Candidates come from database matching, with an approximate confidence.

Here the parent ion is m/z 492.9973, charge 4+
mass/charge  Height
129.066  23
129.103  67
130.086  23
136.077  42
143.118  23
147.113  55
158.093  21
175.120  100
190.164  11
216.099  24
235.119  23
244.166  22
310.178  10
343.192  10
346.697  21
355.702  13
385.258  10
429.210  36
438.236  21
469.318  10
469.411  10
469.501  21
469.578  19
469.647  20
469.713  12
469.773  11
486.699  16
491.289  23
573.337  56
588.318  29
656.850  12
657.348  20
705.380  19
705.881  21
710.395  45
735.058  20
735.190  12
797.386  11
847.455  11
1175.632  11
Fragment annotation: 175.12 [y1+ +R], 385.26 [y3+ +PI], 573.34 [y5+ +ST], 710.40 [y6+ +H], 355.70 [y6++], 847.46 [y7+ +H], 1175.63 [y10+ +SQI], 588.32 [y10++], 656.85 [y11++ +H], 438.24 [y11+++], 705.38 [y12++ +P], 216.10 [b2+ +TN], 158.09 [y1-NH3+], 346.70 [y6-H2O++], 235.12 [int. PH], 705.88 [y12++ M+1]
Plausible peptides: {"TNEQSPHSQIHHSTPIR": 0.99}
PTMs: none
Chemical formula: C82H129N29O28
Calculated mass: 1967.9562 Da
Precursor mass error: +2.0 ppm
Cleavages seen: 9 of 16
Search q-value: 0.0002
From protein: DNA-binding protein SATB2 (SATB2, Q9UPW6)
Protein positions: 267-283
Protein's organism: Homo sapiens
Neutral mass: 1967.960 Da

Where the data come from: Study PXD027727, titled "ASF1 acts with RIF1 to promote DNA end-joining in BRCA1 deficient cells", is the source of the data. Species of origin: Homo sapiens. The sample: strain: HEK293T; material: cells; genotype: SFB tag knock-in at endogenous RIF1 N-terminus; treatment: bait: SFB-RIF1; extract: chromatin fraction, tandem affinity purification. The digest was prepared with trypsin. The peptide ions were fragmented by HCD; the mass spectrometer was Q Exactive HF.